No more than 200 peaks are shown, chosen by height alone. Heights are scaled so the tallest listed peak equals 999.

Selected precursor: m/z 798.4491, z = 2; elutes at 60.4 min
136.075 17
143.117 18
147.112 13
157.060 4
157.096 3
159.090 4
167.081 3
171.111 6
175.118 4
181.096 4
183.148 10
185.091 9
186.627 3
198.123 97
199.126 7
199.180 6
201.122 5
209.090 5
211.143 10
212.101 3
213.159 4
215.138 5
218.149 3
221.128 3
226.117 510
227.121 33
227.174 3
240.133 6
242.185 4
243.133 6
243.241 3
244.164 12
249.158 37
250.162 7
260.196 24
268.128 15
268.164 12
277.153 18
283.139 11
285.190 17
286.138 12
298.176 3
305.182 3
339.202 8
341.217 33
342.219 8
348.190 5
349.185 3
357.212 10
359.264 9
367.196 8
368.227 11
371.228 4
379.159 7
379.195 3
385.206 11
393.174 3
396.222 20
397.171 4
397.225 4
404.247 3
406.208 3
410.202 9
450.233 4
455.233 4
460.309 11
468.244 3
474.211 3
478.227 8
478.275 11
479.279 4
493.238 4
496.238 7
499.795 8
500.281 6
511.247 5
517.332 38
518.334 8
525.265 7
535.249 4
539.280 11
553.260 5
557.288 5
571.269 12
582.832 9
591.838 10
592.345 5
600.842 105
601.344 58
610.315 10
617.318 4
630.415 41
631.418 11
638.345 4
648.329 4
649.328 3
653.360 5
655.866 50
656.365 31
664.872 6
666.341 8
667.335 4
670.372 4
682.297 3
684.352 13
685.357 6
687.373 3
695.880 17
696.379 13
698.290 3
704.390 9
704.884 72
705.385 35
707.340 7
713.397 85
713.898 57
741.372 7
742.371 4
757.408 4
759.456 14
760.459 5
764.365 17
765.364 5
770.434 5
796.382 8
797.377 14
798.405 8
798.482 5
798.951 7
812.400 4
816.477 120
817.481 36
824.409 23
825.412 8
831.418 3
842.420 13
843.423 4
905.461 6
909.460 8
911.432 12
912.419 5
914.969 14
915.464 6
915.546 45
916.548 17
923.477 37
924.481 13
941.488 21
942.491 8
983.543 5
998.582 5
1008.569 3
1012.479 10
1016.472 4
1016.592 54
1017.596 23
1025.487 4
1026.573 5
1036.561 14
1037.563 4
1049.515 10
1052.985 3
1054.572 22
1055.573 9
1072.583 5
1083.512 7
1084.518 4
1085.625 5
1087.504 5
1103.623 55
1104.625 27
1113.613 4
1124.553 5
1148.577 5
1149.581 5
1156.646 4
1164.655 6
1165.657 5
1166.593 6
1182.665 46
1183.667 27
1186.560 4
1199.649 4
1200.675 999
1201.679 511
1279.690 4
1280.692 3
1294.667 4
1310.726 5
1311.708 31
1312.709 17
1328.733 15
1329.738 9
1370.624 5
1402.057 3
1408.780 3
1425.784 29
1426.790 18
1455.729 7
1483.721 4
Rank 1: GLPQPSTVGELGTVLK (confidence 99%)
Mods: none
Formula: C71H122N18O23
Monoisotopic mass: 1594.8930 Da
Mass error: -5.9 ppm
Share of listed intensity explained: 80%
Bond coverage: 14 of 15
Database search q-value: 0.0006
Protein's organism: Mus musculus
Peptide ends: one end was not made by the enzyme
Residues the ladder does not order: G1-L2
Peak labels:
143.117 a_2+
147.112 y_1+
157.096 int. VG
167.081 int. PS-H2O
171.111 b_2+
183.148 int. LP-CO
185.091 int. PS
198.123 int. PQ-CO
199.126 int. PQ-CO isotope
201.122 int. TV
211.143 int. LP
213.159 int. VL
215.138 int. EL-CO
226.117 int. PQ
227.121 int. PQ isotope
242.185 y_2-H2O+
243.133 int. EL
260.196 y_2+
268.128 int. PST-H2O
268.164 b_3+
286.138 int. PST
339.202 int. LPQ
359.264 y_3+
368.227 a_4+
371.228 int. LGTV
379.195 b_4-NH3+
385.206 int. PSTV
396.222 b_4+
397.225 b_4+ isotope
410.202 int. PQPS
460.309 y_4+
499.795 y_10-H2O++
511.247 int. PQPST
517.332 y_5+
518.334 y_5+ isotope
571.269 int. PSTVGE
591.838 y_12-H2O++
592.345 y_12-H2O++ isotope
600.842 y_12++
601.344 y_12++ isotope
610.315 int. PQPSTV
630.415 y_6+
631.418 y_6+ isotope
655.866 y_13-H2O++
656.365 y_13-H2O++ isotope
664.872 y_13++
704.390 y_14-H2O++
704.884 y_14-NH3++
705.385 y_14-NH3++ isotope
713.397 y_14++
713.898 y_14++ isotope
759.456 y_7+
760.459 y_7+ isotope
816.477 y_8+
817.481 y_8+ isotope
915.546 y_9+
916.548 y_9+ isotope
998.582 y_10-H2O+
1016.592 y_10+
1017.596 y_10+ isotope
1103.623 y_11+
1104.625 y_11+ isotope
1182.665 y_12-H2O+
1183.667 y_12-H2O+ isotope
1200.675 y_12+
1201.679 y_12+ isotope
1310.726 y_13-H2O+
1311.708 y_13-NH3+
1312.709 y_13-NH3+ isotope
1328.733 y_13+
1329.738 y_13+ isotope
1425.784 y_14+
1426.790 y_14+ isotope

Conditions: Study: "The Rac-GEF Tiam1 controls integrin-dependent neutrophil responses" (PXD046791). Taxon: Mus musculus. The study asks how the Rac-GEF Tiam1 controls neutrophil adhesion, migration and effector responses. Proteins binding nucleotide-free GST-Rac1-G15A were pulled down from fMLP-stimulated wild type and Tiam1 knockout mouse neutrophils and identified by mass spectrometry. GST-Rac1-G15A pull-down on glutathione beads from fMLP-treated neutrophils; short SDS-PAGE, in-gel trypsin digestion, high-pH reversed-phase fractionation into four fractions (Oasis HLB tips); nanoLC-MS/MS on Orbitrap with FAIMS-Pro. Experimental condition: material: neutrophils; treatment: fMLP; bait GST-Rac1-G15A; extract: GST-Rac1-G15A pull-down, high-pH reversed-phase fractions. Protease: trypsin. Fragmentation was carried out by HCD, with Orbitrap Fusion Lumos as the instrument.